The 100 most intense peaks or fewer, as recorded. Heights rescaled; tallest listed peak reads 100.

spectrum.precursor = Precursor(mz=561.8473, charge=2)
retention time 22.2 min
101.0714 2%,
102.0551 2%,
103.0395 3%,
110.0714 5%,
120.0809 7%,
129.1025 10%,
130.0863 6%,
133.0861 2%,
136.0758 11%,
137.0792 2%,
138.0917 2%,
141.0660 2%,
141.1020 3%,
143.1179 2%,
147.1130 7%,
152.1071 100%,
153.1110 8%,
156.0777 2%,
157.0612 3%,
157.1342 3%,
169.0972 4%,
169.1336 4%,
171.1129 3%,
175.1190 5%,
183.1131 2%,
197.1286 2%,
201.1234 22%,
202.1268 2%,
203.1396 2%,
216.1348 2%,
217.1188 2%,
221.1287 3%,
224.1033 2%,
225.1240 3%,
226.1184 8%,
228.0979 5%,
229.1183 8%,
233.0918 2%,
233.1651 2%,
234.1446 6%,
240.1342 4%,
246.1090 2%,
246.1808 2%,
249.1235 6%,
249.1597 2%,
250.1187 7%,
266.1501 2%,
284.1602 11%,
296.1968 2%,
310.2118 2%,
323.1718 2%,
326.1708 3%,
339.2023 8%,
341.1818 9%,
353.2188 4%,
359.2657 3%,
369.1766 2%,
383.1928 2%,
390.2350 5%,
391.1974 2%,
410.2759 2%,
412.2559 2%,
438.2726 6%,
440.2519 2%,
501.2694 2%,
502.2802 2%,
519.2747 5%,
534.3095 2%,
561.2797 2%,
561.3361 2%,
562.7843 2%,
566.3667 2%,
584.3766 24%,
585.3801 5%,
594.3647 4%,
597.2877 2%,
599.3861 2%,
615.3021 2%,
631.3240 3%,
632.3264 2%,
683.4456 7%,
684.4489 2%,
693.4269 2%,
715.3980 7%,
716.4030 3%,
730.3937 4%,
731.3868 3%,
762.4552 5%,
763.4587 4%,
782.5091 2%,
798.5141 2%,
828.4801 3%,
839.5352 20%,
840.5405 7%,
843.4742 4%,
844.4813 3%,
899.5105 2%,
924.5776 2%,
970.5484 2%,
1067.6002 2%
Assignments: 584.3766 is y5, 839.5352 is y8, 284.1602 is b2, 129.1025 is y1-H2O, 341.1818 is b3, 339.2023 is int. PQL, 147.1130 is y1, 683.4456 is y6, 840.5405 is y8 M+1, 438.2726 is int. VPQL, 130.0863 is y1-NH3, 585.3801 is y5 M+1, 353.2188 is int. K[Crotonyl]GV, 359.2657 is y3, 266.1501 is b2-H2O, 440.2519 is b4, 412.2559 is a4, 246.1808 is y2, 782.5091 is y7, 323.1718 is b3-H2O, 684.4489 is y6 M+1, 296.1968 is int. VVP, 101.0714 is Q immonium
Candidate sequences:
  SK[Crotonyl]GVVPQLVK: 90%
Molecular formula: C52H91N13O14 | Error: -0.7 ppm | Matched intensity: 28% | Cleavages seen: 7 of 9 | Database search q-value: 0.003 | Protein match: Pyruvate kinase I (pykF, P0AD62) | Protein positions: 412-421 | Termini: one end was not made by the enzyme | Stretches of unproven order: S1-K2, P6-Q7

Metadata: The sample was taken from Escherichia coli. Sample conditions: material: whole-cell protein; genotype: wild type; extract: crotonyl-lysine peptide enrichment. Proteins were cut into peptides with trypsin. Measured on Q Exactive (HCD).